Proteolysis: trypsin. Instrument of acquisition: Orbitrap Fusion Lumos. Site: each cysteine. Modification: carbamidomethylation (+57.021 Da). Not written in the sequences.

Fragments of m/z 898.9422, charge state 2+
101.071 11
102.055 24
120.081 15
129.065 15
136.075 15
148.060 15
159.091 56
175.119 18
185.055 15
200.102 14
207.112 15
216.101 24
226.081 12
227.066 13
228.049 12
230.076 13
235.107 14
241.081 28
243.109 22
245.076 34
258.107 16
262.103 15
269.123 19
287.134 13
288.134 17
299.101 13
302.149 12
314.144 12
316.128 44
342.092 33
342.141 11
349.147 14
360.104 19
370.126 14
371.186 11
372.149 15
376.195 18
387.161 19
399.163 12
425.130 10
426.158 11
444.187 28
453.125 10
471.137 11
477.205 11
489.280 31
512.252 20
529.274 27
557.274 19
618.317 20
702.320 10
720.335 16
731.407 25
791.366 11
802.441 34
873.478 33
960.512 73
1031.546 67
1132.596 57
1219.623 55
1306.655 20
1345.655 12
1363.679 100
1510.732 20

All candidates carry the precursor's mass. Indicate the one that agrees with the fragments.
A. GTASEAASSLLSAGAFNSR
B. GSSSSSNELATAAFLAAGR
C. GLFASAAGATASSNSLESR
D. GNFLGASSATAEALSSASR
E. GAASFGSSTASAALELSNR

Select E (GAASFGSSTASAALELSNR).

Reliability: high, 99%
Fragment matches: 101.071 a_2; 102.055 E immonium; 120.081 F immonium; 129.065 b_2; 175.119 y_1; 200.102 b_3; 207.112 int. SF-CO; 235.107 int. SF; 269.123 b_4-H2O; 287.134 b_4; 376.195 y_3; 489.280 y_4; 618.317 y_5; 731.407 y_6; 802.441 y_7; 873.478 y_8; 960.512 y_9; 1031.546 y_10; 1132.596 y_11; 1219.623 y_12; 1306.655 y_13; 1345.655 y_14-H2O; 1363.679 y_14; 1510.732 y_15